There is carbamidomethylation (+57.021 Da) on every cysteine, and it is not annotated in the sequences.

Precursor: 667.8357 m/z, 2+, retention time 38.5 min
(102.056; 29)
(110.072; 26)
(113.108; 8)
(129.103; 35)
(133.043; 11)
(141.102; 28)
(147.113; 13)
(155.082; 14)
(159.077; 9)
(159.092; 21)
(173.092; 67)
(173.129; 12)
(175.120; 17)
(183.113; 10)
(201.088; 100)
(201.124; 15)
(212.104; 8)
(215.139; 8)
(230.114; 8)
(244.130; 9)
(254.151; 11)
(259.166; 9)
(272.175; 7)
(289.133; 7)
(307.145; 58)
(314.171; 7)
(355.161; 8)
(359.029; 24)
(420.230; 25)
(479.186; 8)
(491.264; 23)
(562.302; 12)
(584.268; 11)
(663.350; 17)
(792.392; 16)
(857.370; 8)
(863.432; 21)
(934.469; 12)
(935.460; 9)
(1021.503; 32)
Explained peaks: 147.113 is y1; 307.145 is y2; 420.230 is y3; 491.264 is y4; 562.302 is y5; 663.350 is y6; 792.392 is y7; 863.432 is y8; 934.469 is y9; 1021.503 is y10; 201.088 is b2; 314.171 is b3; 129.103 is y1-H2O; 289.133 is y2-H2O; 173.092 is a2; 159.077 is internal SA; 173.129 is internal LS-CO; 183.113 is internal LS-H2O; 201.124 is internal LS; 212.104 is internal SAA-H2O; 230.114 is internal SAA; 244.130 is internal TAA; 102.056 is imm E; 133.043 is imm C(cam)
Match: AELSAAETAALCK
Confidence: 99%
Matched intensity: 72% | Backbone bonds with an ion: 11 of 12 | Protein match: Lysine--tRNA ligase (lysS, A0AA87TFK7) | Residues: 450-462 | Precursor neutral mass: 1333.657 Da | Stretches of unproven order: A1-E2

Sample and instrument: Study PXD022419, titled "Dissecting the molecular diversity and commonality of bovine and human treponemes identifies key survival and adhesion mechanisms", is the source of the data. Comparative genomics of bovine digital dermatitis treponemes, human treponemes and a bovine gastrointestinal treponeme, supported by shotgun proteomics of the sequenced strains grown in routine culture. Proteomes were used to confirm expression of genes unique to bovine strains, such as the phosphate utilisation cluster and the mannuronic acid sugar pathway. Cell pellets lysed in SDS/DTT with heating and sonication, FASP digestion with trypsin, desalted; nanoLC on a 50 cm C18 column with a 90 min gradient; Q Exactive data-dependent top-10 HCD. Recorded for this sample: material: cell pellet. The proteins had been digested by trypsin. Measured on Q Exactive.